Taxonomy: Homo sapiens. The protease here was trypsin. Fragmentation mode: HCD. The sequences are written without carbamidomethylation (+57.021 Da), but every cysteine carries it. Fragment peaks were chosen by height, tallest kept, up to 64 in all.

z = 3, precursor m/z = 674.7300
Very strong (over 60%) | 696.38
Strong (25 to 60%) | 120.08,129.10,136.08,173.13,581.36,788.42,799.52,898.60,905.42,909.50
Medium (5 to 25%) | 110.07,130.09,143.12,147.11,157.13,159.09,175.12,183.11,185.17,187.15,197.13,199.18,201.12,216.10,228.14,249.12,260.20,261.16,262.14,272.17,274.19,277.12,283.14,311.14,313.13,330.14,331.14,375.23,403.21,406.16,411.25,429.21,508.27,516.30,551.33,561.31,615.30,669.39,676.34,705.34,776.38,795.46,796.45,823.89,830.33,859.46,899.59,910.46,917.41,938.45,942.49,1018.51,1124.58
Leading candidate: VGLLRFLVSQNVDGLHVR
Est. probability: 99%
PTMs: none; Theoretical neutral mass: 2021.1534 Da; Mass error: +7.3 ppm; Cleavages seen: 9 of 17; Protein's organism: Homo sapiens; Neutral mass: 2021.168 Da; Order taken from the database: V1-L7, S9-Q10, G14-L15
Ions assigned: y1+ at 175.12, y2+ at 274.19, y3+ at 411.25, y5+ at 581.36, y6+ at 696.38, y7+ at 795.46, y8+ at 909.50, y10+ at 1124.58, b7+ at 799.52, b8+ at 898.60, a2+ at 129.10, internal SQN at 330.14, internal VSQN at 429.21, immonium H at 110.07, immonium F at 120.08